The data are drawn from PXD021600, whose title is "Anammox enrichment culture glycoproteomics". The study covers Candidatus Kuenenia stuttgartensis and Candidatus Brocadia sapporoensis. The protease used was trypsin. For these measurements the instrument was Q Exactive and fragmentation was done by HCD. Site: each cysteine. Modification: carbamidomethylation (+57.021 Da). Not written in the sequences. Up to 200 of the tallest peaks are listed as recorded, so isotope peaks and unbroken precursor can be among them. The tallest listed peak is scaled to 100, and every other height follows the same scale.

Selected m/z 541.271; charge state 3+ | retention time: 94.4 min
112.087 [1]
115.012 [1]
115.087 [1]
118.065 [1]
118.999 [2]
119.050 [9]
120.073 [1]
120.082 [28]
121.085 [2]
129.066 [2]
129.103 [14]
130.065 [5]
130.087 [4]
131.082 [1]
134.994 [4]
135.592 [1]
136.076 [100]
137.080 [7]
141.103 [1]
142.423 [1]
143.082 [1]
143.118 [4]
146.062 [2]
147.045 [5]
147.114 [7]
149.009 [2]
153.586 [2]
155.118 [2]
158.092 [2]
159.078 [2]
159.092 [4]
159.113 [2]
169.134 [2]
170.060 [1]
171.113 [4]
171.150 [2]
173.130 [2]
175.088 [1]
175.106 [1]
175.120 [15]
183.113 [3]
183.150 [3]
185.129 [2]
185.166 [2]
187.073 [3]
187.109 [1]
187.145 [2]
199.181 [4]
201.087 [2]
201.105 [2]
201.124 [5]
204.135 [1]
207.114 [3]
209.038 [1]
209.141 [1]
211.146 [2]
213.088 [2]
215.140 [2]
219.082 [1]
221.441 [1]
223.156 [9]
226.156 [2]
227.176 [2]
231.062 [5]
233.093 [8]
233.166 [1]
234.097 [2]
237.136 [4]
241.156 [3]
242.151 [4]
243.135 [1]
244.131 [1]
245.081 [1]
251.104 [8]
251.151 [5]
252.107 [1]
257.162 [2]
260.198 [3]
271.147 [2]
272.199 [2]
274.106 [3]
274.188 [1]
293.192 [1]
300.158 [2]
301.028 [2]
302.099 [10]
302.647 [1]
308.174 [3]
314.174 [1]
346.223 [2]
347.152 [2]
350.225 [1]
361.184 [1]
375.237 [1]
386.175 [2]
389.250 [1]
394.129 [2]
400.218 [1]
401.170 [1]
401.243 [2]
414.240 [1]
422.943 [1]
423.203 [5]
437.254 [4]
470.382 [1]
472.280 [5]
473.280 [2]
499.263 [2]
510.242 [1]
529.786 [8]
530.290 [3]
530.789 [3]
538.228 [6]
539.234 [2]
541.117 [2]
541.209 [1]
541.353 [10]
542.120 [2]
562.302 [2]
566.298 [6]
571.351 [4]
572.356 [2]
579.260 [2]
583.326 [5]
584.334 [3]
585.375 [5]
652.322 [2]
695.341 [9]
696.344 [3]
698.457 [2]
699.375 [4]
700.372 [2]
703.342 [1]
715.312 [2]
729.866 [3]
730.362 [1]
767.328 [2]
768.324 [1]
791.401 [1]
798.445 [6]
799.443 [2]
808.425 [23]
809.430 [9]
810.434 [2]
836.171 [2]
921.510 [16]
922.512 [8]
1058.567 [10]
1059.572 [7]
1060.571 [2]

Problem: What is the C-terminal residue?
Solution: It is arginine (R).

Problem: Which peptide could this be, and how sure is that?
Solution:
#1 YDDAVHILEEYVR (confidence 0.99)

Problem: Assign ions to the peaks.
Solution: 112.087 (R-NH3 immonium) | 136.076 (Y immonium) | 137.080 (Y immonium+i) | 143.118 (internal AV-CO) | 158.092 (y1-NH3) | 159.078 (internal DA-CO) | 171.113 (internal AV) | 175.120 (y1) | 187.073 (internal DA) | 199.181 (internal IL-CO) | 209.141 (internal VH-CO) | 215.140 (internal LE-CO) | 223.156 (internal HI-CO) | 227.176 (internal IL) | 231.062 (internal DD) | 237.136 (internal VH) | 243.135 (internal LE) | 251.104 (a2) | 251.151 (internal HI) | 252.107 (a2+i) | 257.162 (y2-NH3) | 274.188 (y2) | 302.099 (internal DDA) | 308.174 (internal AVH) | 394.129 (b3) | 401.170 (internal DDAV) | 423.203 (internal DAVH) | 437.254 (y3) | 529.786 (y8^2) | 530.290 (y8^2+i) | 530.789 (y8^2+2i) | 566.298 (y4) | 695.341 (y5) | 696.344 (y5+i) | 729.866 (y12^2) | 730.362 (y12^2+i) | 791.401 (y6-NH3) | 808.425 (y6) | 809.430 (y6+i) | 810.434 (y6+2i) | 921.510 (y7) | 922.512 (y7+i) | 1058.567 (y8) | 1059.572 (y8+i) | 1060.571 (y8+2i)

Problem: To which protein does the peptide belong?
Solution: Uncharacterized protein (KsCSTR_20330, Q1Q2S0, Kuenenia stuttgartiensis), residues 270 to 282 (other genes whose proteins hold it: 1).

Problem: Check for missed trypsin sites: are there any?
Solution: No, none.

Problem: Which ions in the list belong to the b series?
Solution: b3.

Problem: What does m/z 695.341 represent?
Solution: The ion at m/z 695.341 is y5, corresponding to the last 5 residues (EEYVR), charge 1+.